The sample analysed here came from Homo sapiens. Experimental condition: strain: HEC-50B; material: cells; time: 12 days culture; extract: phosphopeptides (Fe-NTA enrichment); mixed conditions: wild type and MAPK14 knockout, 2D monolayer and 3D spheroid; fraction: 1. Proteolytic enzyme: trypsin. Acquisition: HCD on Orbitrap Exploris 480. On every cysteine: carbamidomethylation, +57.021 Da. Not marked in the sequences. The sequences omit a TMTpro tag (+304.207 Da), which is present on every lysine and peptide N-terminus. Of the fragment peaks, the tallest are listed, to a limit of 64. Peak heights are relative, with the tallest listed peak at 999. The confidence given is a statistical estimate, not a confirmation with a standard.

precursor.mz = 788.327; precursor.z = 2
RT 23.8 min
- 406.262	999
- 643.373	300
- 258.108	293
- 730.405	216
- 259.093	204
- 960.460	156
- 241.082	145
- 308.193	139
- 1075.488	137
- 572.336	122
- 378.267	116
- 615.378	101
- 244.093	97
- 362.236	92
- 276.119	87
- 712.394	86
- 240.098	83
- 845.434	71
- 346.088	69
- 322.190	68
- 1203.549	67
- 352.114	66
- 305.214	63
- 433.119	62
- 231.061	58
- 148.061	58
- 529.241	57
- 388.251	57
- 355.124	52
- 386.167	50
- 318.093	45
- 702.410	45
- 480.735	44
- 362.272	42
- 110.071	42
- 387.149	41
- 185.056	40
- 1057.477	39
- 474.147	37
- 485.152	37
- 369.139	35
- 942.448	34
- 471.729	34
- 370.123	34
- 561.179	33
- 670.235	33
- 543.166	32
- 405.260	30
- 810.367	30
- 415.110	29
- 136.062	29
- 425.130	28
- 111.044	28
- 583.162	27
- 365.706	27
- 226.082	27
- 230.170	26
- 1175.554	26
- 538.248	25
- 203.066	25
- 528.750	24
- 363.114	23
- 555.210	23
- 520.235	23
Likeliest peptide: TPS[Phospho]ASNDDQQE (prob. 95%)
Modified residues: phosphorylation on S3 | Chemical formula: C53[13C]7H96N15[15N]2O30P | Theoretical neutral mass: 1574.6422 Da | Backbone bonds with an ion: 3 of 10 | Source protein: Small glutamine-rich tetratricopeptide repeat-containing protein alpha (SGTA, O43765) | Protein positions: 303-313
Peaks accounted for: y1 at 148.061, int. DD-CO at 203.066, int. DD at 231.061, int. DQ at 244.093, y2-H2O at 258.108, y2-NH3 at 259.093, y2 at 276.119, tag ion at 305.214, a1 at 378.267, y3-H2O at 386.167, y3-NH3 at 387.149, b1 at 406.262, b3-H3PO4 at 572.336, b4-H3PO4 at 643.373, b5-H3PO4 at 730.405, b5-H2O at 810.367